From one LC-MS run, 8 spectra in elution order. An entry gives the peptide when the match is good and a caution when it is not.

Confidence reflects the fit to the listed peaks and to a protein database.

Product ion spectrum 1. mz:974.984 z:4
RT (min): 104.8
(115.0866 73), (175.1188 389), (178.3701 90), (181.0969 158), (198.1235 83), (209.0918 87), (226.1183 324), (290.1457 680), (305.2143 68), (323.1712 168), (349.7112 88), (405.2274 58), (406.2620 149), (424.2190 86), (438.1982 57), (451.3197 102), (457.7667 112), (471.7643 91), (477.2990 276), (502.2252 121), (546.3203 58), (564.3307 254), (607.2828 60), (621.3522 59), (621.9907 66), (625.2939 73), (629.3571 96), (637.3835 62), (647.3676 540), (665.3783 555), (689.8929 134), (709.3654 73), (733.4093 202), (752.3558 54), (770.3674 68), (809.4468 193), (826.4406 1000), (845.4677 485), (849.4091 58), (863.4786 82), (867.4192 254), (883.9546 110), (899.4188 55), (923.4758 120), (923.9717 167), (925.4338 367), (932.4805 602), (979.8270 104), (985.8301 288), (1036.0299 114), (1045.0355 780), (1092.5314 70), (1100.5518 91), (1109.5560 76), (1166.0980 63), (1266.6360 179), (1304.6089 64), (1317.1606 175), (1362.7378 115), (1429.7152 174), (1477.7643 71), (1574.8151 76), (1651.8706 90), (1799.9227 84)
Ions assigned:
m/z 175.1188: y1
m/z 290.1457: y2
m/z 502.2252: y4
m/z 689.8929: y12(2+)
m/z 733.4093: y13(2+)
m/z 1651.8706: y15
m/z 826.4406: y15(2+)
m/z 406.2620: b1
m/z 477.2990: b2
m/z 564.3307: b3
m/z 665.3783: b4
m/z 923.4758: y17-17(2+)
m/z 1036.0299: y19-17(2+)
m/z 1100.5518: y20-17(2+)
m/z 546.3203: b3-18
m/z 647.3676: b4-18
m/z 845.4677: b6-98
m/z 925.4338: b6-18
m/z 637.3835: a4
m/z 198.1235: int PQ-28
m/z 226.1183: int PQ
m/z 323.1712: int PPQ
m/z 424.2190: int PPQT
m/z 305.2143: tag ion
m/z 923.9717: y17-17(2+)+i
Peptide: (+304.21)-TASTPT(+79.97)PPQTGGSLEPQPNGESPQVAVIIRPDDR
Confidence: about even, 60%
Other contenders: (+304.21)-TASTPTPPQTGGS(+79.97)LEPQPNGESPQVAVIIRPDDR - less likely, 10%; (+304.21)-TAST(+79.97)PTPPQTGGSLEPQPNGESPQVAVIIRPDDR - less likely, 10%; (+304.21)-TASTPTPPQT(+79.97)GGSLEPQPNGESPQVAVIIRPDDR - less likely, 10%
Positional isomers that this scan does not fully resolve.
Source protein: Eukaryotic translation initiation factor 4 gamma 1 (Eif4g1, Q6NZJ6); Residues: 209-242; Species: Mus musculus

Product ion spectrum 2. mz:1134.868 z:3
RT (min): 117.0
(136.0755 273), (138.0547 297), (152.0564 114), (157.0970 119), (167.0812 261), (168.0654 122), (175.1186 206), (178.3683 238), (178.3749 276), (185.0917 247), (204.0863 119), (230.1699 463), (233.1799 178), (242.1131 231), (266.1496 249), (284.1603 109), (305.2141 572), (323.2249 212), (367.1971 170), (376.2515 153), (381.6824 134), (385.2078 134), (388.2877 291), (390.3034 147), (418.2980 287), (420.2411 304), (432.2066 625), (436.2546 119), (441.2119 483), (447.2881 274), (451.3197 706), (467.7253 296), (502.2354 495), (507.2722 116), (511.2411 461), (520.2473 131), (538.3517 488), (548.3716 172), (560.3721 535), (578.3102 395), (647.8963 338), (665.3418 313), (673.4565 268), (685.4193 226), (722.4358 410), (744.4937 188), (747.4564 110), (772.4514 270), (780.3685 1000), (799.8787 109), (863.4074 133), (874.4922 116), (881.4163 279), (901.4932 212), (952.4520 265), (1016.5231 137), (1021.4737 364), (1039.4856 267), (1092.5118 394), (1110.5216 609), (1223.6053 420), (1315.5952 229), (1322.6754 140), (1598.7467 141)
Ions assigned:
m/z 451.3197: y1
m/z 538.3517: y2
m/z 685.4193: y3
m/z 772.4514: y4
m/z 901.4932: y5
m/z 1016.5231: y6
m/z 420.2411: b1
m/z 507.2722: b2
m/z 578.3102: b3
m/z 665.3418: b4
m/z 780.3685: b5
m/z 881.4163: b6
m/z 952.4520: b7
m/z 1039.4856: b8
m/z 1110.5216: b9
m/z 1223.6053: b10
m/z 1322.6754: b11
m/z 1315.5952: y9-98
m/z 1598.7467: y12-98
m/z 799.8787: y12-98(2+)
m/z 863.4074: b6-18
m/z 1021.4737: b8-18
m/z 1092.5118: b9-18
m/z 157.0970: int PS-28
m/z 167.0812: int PS-18
m/z 185.0917: int PS
m/z 266.1496: int VPS-18
m/z 284.1603: int VPS
m/z 385.2078: int PSVT
m/z 305.2141: tag ion
Peptide: (+304.21)-DSASDTASAIVPSVTPSVDS(+79.97)DDESFSK(+304.21)
Confidence: more likely than not, 80%
Other contenders: (+304.21)-DSASDTASAIVPSVTPS(+79.97)VDSDDESFSK(+304.21) - less likely, 15%
Positional isomers that this scan does not fully resolve.
Source protein: Rab11 family-interacting protein 1 (Rab11fip1, Q9D620); Residues: 185-211; Species: Mus musculus

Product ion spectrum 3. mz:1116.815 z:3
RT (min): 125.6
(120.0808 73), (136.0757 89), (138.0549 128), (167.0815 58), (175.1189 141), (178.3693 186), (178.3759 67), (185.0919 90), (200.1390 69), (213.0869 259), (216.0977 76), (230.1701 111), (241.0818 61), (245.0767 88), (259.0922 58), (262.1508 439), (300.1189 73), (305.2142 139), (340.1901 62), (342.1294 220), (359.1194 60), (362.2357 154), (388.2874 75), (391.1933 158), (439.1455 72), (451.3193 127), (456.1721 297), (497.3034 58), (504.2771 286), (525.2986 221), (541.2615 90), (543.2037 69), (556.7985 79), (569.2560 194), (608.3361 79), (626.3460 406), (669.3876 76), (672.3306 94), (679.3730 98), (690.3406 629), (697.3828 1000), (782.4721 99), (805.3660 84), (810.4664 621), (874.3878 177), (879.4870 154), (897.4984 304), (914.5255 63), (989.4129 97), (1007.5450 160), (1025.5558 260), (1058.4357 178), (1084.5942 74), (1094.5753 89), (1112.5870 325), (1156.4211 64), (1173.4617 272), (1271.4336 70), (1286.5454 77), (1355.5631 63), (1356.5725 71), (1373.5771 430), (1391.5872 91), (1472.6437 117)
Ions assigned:
m/z 175.1189: y1
m/z 262.1508: y2
m/z 391.1933: y3
m/z 504.2771: y4
m/z 690.3406: y6
m/z 805.3660: y7
m/z 362.2357: b1
m/z 525.2986: b2
m/z 626.3460: b3
m/z 697.3828: b4
m/z 810.4664: b5
m/z 897.4984: b6
m/z 1025.5558: b7
m/z 1112.5870: b8
m/z 672.3306: y6-18
m/z 874.3878: y8-98
m/z 989.4129: y9-98
m/z 1156.4211: y10-98
m/z 1271.4336: y11-98
m/z 608.3361: b3-18
m/z 679.3730: b4-18
m/z 879.4870: b6-18
m/z 1007.5450: b7-18
m/z 1094.5753: b8-18
m/z 497.3034: a2
m/z 669.3876: a4
m/z 782.4721: a5
m/z 1084.5942: a8
m/z 167.0815: int SP-18
m/z 185.0919: int SP
m/z 213.0869: int PD
m/z 216.0977: int SQ
m/z 245.0767: int DE
m/z 300.1189: int SPD
m/z 342.1294: int PDE
m/z 359.1194: int DEN
m/z 456.1721: int PDEN
m/z 569.2560: int PDENL
m/z 136.0757: imm. Y
m/z 305.2142: tag ion
Peptide: (+304.21)-GYTALSQSPDENLVSLDS(+79.97)DS(+79.97)DGELESR
Confidence: highly likely, 95%
Calculated mass: 3347.4292 Da; Source protein: Protein FAM219B (Fam219b, Q14DQ1); Residues: 108-134; Species: Mus musculus; Order not shown by the fragments: P9-S20, G22-E23

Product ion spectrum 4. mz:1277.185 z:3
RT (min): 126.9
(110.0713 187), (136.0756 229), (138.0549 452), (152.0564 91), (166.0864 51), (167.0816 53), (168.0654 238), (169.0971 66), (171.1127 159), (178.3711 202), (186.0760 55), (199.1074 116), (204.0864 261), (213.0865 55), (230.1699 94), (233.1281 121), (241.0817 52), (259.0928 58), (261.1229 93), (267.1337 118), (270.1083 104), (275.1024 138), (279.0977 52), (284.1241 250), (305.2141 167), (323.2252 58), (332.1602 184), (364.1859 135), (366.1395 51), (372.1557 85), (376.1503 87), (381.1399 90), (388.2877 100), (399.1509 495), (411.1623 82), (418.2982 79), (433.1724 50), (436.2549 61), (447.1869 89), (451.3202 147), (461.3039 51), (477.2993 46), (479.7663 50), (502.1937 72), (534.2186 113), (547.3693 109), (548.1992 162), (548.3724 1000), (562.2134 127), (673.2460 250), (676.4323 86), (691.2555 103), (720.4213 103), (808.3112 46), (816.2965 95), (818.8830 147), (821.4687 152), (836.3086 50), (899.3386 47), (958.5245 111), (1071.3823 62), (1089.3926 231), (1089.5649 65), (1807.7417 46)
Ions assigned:
m/z 451.3202: y1
m/z 548.3724: y2
m/z 720.4213: y4
m/z 821.4687: y5
m/z 958.5245: y6
m/z 479.7663: y6(2+)
m/z 1089.5649: y7
m/z 818.8830: y12(2+)
m/z 275.1024: b2-98
m/z 372.1557: b3-98
m/z 673.2460: b6-98
m/z 836.3086: b7-98
m/z 270.1083: int PGD
m/z 284.1241: int PAD
m/z 332.1602: int YPA
m/z 376.1503: int YDP
m/z 399.1509: int PADD
m/z 411.1623: int HTGD
m/z 433.1724: int YPGD
m/z 447.1869: int YPAD
m/z 548.1992: int PGDYD
m/z 562.2134: int PADDY
m/z 691.2555: int PADDYE
m/z 110.0713: imm. H
m/z 136.0756: imm. Y
m/z 305.2141: tag ion
Peptide: (+42.01)-S(+79.97)YPADDYESEAAYDPYAYPGDYDMHTGDPK(+304.21)
Confidence: about even, 40%
Other contenders: (+42.01)-SYPADDYESEAAYDPYAY(+79.97)PGDYDMHTGDPK(+304.21) - less likely, 15%; (+42.01)-SYPADDYES(+79.97)EAAYDPYAYPGDYDMHTGDPK(+304.21) - less likely, 15%; (+42.01)-SYPADDYESEAAY(+79.97)DPYAYPGDYDMHTGDPK(+304.21) - less likely, 5%
Positional isomers that this scan does not fully resolve.

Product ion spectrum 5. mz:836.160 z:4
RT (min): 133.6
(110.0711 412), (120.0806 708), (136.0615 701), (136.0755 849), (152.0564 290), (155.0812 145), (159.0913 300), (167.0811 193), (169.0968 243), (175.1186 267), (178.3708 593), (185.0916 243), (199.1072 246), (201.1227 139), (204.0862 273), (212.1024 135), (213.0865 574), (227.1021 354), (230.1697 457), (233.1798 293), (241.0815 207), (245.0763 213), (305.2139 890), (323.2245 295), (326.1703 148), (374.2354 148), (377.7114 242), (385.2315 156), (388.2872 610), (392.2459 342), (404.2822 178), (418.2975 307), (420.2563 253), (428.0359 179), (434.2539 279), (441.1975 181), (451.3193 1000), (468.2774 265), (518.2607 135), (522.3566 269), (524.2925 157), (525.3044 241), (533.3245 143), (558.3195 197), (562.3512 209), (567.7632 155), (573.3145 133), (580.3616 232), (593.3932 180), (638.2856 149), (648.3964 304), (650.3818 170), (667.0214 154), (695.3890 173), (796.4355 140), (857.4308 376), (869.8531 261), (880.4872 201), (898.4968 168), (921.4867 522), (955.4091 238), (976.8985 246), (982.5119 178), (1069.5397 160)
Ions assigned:
m/z 451.3193: y1
m/z 580.3616: y2
m/z 695.3890: y3
m/z 796.4355: y4
m/z 982.5119: y5
m/z 1069.5397: y6
m/z 921.4867: y14(2+)
m/z 392.2459: b1
m/z 955.4091: b6
m/z 562.3512: y2-18
m/z 558.3195: b3-98
m/z 638.2856: b3-18
m/z 857.4308: b6-98
m/z 573.3145: int PPLAGH
m/z 110.0711: imm. H
m/z 136.0755: imm. Y
m/z 159.0913: imm. W
m/z 305.2139: tag ion
Peptide: (+304.21)-SPS(+79.97)PSDPDYGLPPLAGHSLSWTDEK(+304.21)
Confidence: more likely than not, 70%
Other contenders: (+304.21)-S(+79.97)PSPSDPDYGLPPLAGHSLSWTDEK(+304.21) - less likely, 15%
Positional isomers that this scan does not fully resolve.
Source protein: Pancreas transcription factor 1 subunit alpha (Ptf1a, Q9QX98); Residues: 260-284; Species: Mus musculus

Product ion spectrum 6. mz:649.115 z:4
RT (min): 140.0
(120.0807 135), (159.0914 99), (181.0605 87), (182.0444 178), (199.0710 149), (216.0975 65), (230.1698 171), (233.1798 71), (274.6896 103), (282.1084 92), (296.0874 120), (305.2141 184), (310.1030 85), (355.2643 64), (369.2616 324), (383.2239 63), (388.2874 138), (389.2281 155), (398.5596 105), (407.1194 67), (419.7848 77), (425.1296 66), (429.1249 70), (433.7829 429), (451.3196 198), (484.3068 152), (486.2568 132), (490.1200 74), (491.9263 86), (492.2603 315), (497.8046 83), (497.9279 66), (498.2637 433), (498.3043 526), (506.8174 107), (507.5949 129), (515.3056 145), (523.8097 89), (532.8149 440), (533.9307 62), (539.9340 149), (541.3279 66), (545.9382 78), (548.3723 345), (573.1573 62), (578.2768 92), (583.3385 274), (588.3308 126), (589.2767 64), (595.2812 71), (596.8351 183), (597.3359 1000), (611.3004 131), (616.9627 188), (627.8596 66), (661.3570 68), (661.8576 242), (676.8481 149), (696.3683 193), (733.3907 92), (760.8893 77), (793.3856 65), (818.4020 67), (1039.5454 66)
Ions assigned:
m/z 451.3196: y1
m/z 548.3723: y2
m/z 274.6896: y2(2+)
m/z 515.3056: y6(2+)
m/z 676.8481: b9(2+)
m/z 733.3907: b10(2+)
m/z 611.3004: b8-18(2+)
m/z 627.8596: b9-98(2+)
m/z 159.0914: imm. W
m/z 305.2141: tag ion
Peptide: (+304.21)-RNSAPES(+79.97)ILLVPPTWPK(+304.21)
Confidence: more likely than not, 75%
Other contenders: (+304.21)-RNS(+79.97)APESILLVPPTWPK(+304.21) - less likely, 15%
Positional isomers that this scan does not fully resolve.
Source protein: Nuclear factor of activated T-cells, cytoplasmic 2 (Nfatc2, Q60591); Residues: 363-379; Species: Mus musculus

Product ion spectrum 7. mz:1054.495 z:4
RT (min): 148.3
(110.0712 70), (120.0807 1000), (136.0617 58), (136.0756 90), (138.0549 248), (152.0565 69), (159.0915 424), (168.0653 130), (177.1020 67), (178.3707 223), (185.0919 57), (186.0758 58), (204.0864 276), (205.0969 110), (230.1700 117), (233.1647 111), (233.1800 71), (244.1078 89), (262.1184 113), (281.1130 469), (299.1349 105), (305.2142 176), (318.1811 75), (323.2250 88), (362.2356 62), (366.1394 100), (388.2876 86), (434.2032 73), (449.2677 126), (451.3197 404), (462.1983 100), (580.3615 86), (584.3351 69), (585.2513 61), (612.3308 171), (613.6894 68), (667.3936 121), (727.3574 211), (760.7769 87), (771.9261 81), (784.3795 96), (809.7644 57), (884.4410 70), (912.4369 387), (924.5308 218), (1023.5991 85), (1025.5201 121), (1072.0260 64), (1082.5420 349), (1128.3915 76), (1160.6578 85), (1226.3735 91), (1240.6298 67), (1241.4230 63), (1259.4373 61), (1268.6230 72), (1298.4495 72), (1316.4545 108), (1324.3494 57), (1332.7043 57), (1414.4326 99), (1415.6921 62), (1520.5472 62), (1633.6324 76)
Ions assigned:
m/z 451.3197: y1
m/z 580.3615: y2
m/z 667.3936: y3
m/z 924.5308: y6
m/z 1023.5991: y7
m/z 1160.6578: y8
m/z 1332.7043: y10
m/z 771.9261: y12(2+)
m/z 362.2356: b1
m/z 449.2677: b2
m/z 612.3308: b3
m/z 1072.0260: y18-98(2+)
m/z 584.3351: a3
m/z 299.1349: int PSN
m/z 462.1983: int PSNY
m/z 110.0712: imm. H
m/z 120.0807: imm. F
m/z 136.0756: imm. Y
m/z 159.0915: imm. W
m/z 305.2142: tag ion
Peptide: (+304.21)-GSYNGQIGWFPSNYVTEEGDS(+79.97)PLGDHVGSLSEK(+304.21)
Confidence: more likely than not, 75%
Other contenders: (+304.21)-GSYNGQIGWFPSNYVT(+79.97)EEGDSPLGDHVGSLSEK(+304.21) - less likely, 10%
Positional isomers that this scan does not fully resolve.
Source protein: SH2/SH3 adapter protein Nck1 (Nck1, Q99M51); Residues: 146-178; Species: Mus musculus

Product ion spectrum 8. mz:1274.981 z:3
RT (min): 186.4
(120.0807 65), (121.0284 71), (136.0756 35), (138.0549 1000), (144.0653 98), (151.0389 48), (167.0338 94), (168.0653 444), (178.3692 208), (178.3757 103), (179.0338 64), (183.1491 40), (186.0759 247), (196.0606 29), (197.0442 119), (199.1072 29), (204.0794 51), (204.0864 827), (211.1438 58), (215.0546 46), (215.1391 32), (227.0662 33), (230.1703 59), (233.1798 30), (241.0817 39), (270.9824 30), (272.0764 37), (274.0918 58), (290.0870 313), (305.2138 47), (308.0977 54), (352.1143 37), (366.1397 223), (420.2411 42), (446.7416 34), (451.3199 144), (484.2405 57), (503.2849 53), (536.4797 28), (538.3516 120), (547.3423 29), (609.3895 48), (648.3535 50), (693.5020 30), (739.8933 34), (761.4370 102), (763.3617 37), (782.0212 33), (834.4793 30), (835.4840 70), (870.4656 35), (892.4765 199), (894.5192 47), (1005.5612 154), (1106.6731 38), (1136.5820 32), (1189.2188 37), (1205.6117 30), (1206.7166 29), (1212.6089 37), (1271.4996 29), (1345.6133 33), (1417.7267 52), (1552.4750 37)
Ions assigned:
m/z 451.3199: y1
m/z 538.3516: y2
m/z 609.3895: y3
m/z 835.4840: y5
m/z 420.2411: b1
m/z 648.3535: b3
m/z 761.4370: b4
m/z 892.4765: b5
m/z 1005.5612: b6
m/z 1417.7267: b10-18
m/z 120.0807: imm. F
m/z 305.2138: tag ion
Peptide: (+304.21)-DLDLMLLDDSLLPLASDPLFSTMS(+79.97)PEASK(+304.21)
Confidence: more likely than not, 70%
Other contenders: (+304.21)-DLDLMLLDDSLLPLASDPLFST(+79.97)MSPEASK(+304.21) - less likely, 5%; (+304.21)-DLDLMLLDDS(+79.97)LLPLASDPLFSTMSPEASK(+304.21) - less likely, 5%; (+304.21)-DLDLMLLDDSLLPLASDPLFS(+79.97)TMSPEASK(+304.21) - less likely, 5%
Positional isomers that this scan does not fully resolve.
Source protein: Transcription factor EB (Tfeb, Q9R210); Residues: 431-459; Species: Mus musculus

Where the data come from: organism=Mus musculus. Pancreas ground under liquid nitrogen, lysed with SDC, S-trap tryptic digestion, TMTpro 16-plex labelling, Fe-NTA phosphopeptide enrichment, nanoLC Orbitrap Fusion Lumos with FAIMS, DDA hrMS2. Sample details: material: pancreas tissue; extract: phosphopeptide enrichment (Fe-NTA). Digestion enzyme: trypsin. Instrument and fragmentation method: Orbitrap Fusion Lumos, HCD.